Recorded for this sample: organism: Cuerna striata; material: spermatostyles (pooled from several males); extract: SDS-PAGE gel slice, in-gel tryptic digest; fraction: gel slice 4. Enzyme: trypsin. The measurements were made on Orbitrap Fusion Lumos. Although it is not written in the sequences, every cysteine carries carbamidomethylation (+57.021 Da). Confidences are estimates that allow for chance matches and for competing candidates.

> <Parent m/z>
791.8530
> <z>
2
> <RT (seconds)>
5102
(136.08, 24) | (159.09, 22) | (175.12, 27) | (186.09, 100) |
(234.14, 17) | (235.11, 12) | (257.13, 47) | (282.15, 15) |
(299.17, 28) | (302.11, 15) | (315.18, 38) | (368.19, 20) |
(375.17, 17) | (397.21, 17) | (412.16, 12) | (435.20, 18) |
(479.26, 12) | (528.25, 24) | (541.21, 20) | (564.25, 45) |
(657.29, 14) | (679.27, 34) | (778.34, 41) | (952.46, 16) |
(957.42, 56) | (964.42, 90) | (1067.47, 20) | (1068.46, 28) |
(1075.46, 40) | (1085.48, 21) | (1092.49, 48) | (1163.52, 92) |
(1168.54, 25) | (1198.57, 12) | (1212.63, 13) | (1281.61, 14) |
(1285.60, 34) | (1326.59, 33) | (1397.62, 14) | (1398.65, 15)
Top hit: ANAYAQWVDEMER
ID confidence: almost certain
Modified residues: none | Chemical formula: C68H99N19O23S | Precursor error: +2.1 ppm | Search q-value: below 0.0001 | From protein: Secreted protein (g.18924, A0A1B6F0V6) | Residues: 71-83 | Measured neutral mass: 1581.691 Da
Annotation: [(136.08, "imm Y"), (159.09, "imm W"), (175.12, "y1"), (186.09, "b2"), (235.11, "internal AY"), (257.13, "b3"), (435.20, "y3"), (564.25, "y4"), (679.27, "y5"), (778.34, "y6"), (964.42, "y7"), (1075.46, "y8-17"), (1092.49, "y8"), (1163.52, "y9"), (1326.59, "y10"), (1397.62, "y11")]
Probably mixed in: NALSLQGGWEMYSK, charge 2, m/z 792.38; its peaks: y2 234.14, b3 299.17, y3 397.21, y4 528.25, y5 657.29, y8 957.42, y9 1085.48, y10 1198.57, y11 1285.60